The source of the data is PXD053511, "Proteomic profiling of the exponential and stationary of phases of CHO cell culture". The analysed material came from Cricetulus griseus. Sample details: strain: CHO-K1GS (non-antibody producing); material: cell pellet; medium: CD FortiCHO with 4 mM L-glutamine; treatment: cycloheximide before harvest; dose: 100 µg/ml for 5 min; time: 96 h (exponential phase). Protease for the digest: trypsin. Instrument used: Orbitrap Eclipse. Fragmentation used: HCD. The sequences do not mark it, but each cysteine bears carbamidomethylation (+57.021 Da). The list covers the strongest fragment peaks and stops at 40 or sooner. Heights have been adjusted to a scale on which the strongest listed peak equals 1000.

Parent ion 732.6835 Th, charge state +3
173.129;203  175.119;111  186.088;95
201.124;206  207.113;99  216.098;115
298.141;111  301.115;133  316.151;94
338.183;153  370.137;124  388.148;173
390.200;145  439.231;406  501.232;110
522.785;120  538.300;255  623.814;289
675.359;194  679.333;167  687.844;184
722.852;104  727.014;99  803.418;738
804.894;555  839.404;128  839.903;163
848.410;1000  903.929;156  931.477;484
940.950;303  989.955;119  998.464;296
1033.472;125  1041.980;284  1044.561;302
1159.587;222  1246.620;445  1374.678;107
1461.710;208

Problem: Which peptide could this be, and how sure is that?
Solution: LSDGQSFSQSDLQAGHVTYR, 99%

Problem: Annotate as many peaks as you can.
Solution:
mz,ion
848.410,y15^2+
803.418,y7
804.894,y14^2+
931.477,y8
1246.620,y11
439.231,y3
940.950,y17^2+
1044.561,y9
998.464,y18^2+
623.814,y11^2+
1041.980,y19^2+
538.300,y4
1159.587,y10
1461.710,y13
201.124,b2
173.129,a2
675.359,y5
687.844,y12^2+
388.148,internal SDGQ
679.333,y12-NH3^2+
839.903,y15-NH3^2+
903.929,y16-NH3^2+
338.183,y2
301.115,internal DGQ
839.404,y15-H2O^2+
1033.472,y19-NH3^2+
522.785,y9^2+
989.955,y18-NH3^2+
216.098,internal QS
298.141,b3-H2O
175.119,y1
501.232,b5
1374.678,y12
722.852,y13-NH3^2+
727.014,parent-NH3^3+
186.088,internal GQ
316.151,b3

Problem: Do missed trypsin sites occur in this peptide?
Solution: None.